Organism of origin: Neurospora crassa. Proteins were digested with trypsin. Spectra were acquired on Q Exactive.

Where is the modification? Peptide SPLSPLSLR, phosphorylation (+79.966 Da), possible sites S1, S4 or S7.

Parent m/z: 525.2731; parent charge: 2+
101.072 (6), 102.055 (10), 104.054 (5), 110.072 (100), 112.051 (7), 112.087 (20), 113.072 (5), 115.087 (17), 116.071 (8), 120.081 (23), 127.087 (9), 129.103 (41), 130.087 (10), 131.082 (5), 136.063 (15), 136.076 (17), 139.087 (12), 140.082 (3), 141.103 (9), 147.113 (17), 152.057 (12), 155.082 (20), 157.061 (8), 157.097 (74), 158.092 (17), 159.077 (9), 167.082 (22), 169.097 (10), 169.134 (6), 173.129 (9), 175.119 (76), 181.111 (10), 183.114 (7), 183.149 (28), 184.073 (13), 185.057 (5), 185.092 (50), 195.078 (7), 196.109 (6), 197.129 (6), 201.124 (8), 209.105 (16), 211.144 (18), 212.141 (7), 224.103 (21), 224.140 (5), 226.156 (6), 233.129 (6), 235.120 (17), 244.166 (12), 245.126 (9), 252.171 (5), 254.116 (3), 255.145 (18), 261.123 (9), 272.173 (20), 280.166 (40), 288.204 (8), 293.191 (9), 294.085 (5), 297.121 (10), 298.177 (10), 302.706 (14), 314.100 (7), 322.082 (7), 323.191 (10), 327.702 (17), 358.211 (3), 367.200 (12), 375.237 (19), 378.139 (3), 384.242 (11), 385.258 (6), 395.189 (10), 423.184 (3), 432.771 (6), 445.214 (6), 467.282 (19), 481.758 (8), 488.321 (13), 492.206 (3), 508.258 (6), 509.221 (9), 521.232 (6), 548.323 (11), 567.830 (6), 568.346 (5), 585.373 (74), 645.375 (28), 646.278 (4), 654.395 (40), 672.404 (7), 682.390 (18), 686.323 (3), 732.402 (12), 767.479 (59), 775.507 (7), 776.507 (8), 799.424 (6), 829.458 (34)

S4 fits b2 at 185.092, b3 at 298.177 and y8^2 at 481.758; the alternative, S1, fails to. Ion evidence (y3 at 375.237, y4 at 488.321 and y5 at 585.373) fits S4, not S7. The modification resides on S4; written in full, SPLS(+79.97)PLSLR.

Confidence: 99%
Fragment matches:
175.119: y1
288.204: y2
375.237: y3
488.321: y4
585.373: y5
293.191: y5^2
481.758: y8^2
185.092: b2
298.177: b3
158.092: y1-17
358.211: y3-17
568.346: y5-17
654.395: y6-98
327.702: y6-98^2
767.479: y7-98
384.242: y7-98^2
432.771: y8-98^2
167.082: b2-18
280.166: b3-18
367.200: b4-98
157.097: a2
112.087: imm. R-17